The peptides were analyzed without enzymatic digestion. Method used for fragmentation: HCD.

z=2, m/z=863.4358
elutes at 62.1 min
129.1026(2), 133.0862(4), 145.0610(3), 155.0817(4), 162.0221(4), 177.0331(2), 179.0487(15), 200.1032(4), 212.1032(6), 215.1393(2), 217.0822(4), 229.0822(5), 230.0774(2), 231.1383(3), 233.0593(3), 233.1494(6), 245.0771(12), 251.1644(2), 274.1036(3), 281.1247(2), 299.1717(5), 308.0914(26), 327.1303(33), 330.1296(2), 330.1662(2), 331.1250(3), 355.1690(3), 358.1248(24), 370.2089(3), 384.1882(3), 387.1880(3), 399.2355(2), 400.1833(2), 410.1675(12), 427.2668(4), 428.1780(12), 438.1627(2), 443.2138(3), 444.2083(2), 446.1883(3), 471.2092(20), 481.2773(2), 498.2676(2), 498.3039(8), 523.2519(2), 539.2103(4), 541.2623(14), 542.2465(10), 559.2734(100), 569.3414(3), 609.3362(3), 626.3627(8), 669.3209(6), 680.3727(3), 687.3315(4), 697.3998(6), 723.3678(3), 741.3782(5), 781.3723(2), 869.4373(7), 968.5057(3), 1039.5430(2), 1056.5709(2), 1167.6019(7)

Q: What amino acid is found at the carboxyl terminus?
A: L/I, that is, leucine or isoleucine.

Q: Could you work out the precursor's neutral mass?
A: From (m/z − 1.00728) × 2 we get 1724.857 Da.

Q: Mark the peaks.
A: y2 +TI (233.1494); y6 (559.2734); y7 +Q (687.3315); b2 +[+42.0106]-AD (229.0822); b3 +E (358.1248); b4 +I (471.2092); b5 +A (542.2465); b7 +KA (741.3782); b8 +Q (869.4373); b9 +V (968.5057); b10 +A (1039.5430); b11 +Q (1167.6019); y2-H2O (215.1393); y3-H2O (330.1662); y4-H2O (387.1880); y5-H2O (444.2083); y6-H2O (541.2623); y7-H2O (669.3209); b7-H2O (723.3678); a3 (330.1296); a4 (443.2138); int(PG) (155.0817); int(AQ) (200.1032); int(PGG) (212.1032); int(DT) (217.0822); int(GGD) (230.0774); int(DE) (245.0771); int(GDT) (274.1036); int(AQV) (299.1717); int(PGGD) (327.1303); int(GGDT) (331.1250); int(AQVA) (370.2089); int(AKAQ) (399.2355); int(KAQV) (427.2668); int(PGGDT) (428.1780)

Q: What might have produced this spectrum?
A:
1) [+42.0106]-ADEIAKAQVAQPGGDTI (prob. 0.99)